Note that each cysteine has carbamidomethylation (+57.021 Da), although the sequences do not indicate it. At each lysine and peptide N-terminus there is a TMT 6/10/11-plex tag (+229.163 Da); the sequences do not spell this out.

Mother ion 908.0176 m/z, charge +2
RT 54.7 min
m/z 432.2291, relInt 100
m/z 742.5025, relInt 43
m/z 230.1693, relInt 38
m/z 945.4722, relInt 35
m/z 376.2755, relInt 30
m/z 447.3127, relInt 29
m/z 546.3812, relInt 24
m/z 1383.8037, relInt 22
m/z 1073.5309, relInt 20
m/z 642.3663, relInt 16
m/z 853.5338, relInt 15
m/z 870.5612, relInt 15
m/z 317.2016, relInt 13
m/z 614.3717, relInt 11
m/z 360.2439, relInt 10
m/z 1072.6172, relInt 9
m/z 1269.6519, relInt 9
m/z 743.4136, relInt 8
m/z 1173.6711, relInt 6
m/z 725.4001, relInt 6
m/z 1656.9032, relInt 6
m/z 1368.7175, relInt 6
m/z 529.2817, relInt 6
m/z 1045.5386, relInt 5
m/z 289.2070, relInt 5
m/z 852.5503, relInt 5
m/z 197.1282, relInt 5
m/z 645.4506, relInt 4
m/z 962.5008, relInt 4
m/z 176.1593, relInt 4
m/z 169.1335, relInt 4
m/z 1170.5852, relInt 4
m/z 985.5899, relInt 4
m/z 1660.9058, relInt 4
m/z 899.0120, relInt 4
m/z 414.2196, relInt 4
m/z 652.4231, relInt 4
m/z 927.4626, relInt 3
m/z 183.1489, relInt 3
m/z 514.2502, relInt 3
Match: SDPLTSDQPVVAK
Probability correct: 99%
Also possible: none
PTMs: only the fixed ones
Calculated mass: 1814.0191 Da
Error: +0.8 ppm
Explained intensity: 93%
Bond coverage: 12 of 12
Protein match: Bent, isoform F (bt, D1YSG0)
Peak annotations:
  432.2291 b2
  742.5025 y5
  230.1693 cleaved tag
  945.4722 b7
  376.2755 y1
  447.3127 y2
  546.3812 y3
  1383.8037 y11
  1073.5309 b8
  642.3663 b4
  853.5338 y6-NH3
  870.5612 y6
  317.2016 b1
  614.3717 a4
  1072.6172 y8
  1269.6519 b10
  743.4136 b5
  1173.6711 y9
  725.4001 b5-H2O
  1368.7175 b11
  529.2817 b3
  1045.5386 a8
  289.2070 a1
  197.1282 int. PV
  645.4506 y4
  169.1335 int. PV-CO
  1170.5852 b9
  985.5899 y7
  899.0120 parent-H2O 2+
  414.2196 b2-H2O
  927.4626 b7-H2O
  514.2502 int. PLTSD

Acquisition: The sample was taken from Drosophila melanogaster. Conditions of this sample: material: embryos; time: 18-24 h after egg laying; extract: anti-HA immunoprecipitation; mixed conditions: BRWD3-HA IP and Oregon-R control IP, 3 replicates each. The protease used was trypsin. Precursors were fragmented using HCD; instrument: Orbitrap Fusion.